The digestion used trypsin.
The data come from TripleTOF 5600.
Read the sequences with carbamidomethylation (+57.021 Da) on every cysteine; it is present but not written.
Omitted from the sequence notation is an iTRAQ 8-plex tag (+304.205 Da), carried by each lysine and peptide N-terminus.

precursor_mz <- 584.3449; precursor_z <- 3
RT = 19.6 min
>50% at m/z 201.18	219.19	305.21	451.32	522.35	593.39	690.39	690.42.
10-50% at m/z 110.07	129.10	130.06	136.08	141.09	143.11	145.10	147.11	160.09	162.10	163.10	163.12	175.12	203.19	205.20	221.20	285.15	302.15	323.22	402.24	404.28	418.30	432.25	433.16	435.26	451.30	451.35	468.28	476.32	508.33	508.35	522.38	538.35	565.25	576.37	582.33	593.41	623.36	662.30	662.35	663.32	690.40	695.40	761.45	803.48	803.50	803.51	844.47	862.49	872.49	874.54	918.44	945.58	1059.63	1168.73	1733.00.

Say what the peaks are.
451.32 y1 | 522.35 y2 | 593.39 y3 | 418.30 b1 | 576.37 b3 | 690.40 b4 | 803.50 b5 | 874.54 b6 | 945.58 b7 | 1059.63 b8

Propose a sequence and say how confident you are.
ISANIAANVAAK
Posterior probability: 0.99
Also possible: -

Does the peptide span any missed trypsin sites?
No missed sites.

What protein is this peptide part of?
Malic enzyme (Ahy_A09g046418, A0A445BPR5), residues 1881 to 1892 (other genes whose proteins hold it: 5).

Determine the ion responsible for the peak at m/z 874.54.
Peak at m/z 874.54, assigned b6: the first 6 residues (ISANIA), charge 1+.

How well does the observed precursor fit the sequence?
Theoretical m/z = 584.3594, thus error = -24.7 ppm.